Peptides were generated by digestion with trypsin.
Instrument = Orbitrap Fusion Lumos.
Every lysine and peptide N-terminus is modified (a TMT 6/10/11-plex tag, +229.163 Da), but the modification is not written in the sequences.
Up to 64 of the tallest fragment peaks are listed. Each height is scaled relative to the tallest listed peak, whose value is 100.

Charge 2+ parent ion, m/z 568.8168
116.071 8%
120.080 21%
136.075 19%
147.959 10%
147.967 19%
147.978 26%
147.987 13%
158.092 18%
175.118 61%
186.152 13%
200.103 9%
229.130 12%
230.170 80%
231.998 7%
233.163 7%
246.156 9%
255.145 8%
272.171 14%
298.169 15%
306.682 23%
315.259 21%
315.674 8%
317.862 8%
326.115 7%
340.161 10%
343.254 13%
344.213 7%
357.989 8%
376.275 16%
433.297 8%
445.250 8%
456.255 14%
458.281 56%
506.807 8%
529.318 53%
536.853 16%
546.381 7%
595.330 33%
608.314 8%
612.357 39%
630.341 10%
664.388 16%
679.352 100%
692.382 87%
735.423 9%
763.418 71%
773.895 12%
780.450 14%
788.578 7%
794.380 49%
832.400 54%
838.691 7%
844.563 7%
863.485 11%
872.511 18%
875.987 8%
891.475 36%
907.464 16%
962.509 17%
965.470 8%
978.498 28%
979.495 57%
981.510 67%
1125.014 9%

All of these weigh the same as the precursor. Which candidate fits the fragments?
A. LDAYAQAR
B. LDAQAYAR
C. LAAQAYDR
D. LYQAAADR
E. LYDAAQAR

A; LDAYAQAR. Tally of matched b and y ions: 13 for A, 10 for B, 4 for C, 4 for D and 9 for E.

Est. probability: 0.99
Annotated peaks: {"679.352": "y6", "692.382": "b4", "230.170": "tag ion", "763.418": "b5", "175.118": "y1", "458.281": "b2", "529.318": "b3", "794.380": "y7", "891.475": "b6", "315.259": "a1", "136.075": "Imm-Y", "158.092": "y1-17", "962.509": "b7", "664.388": "a4", "343.254": "b1", "229.130": "y2-17", "863.485": "a6", "200.103": "int AQ", "246.156": "y2", "735.423": "a5", "608.314": "y5", "445.250": "y4"}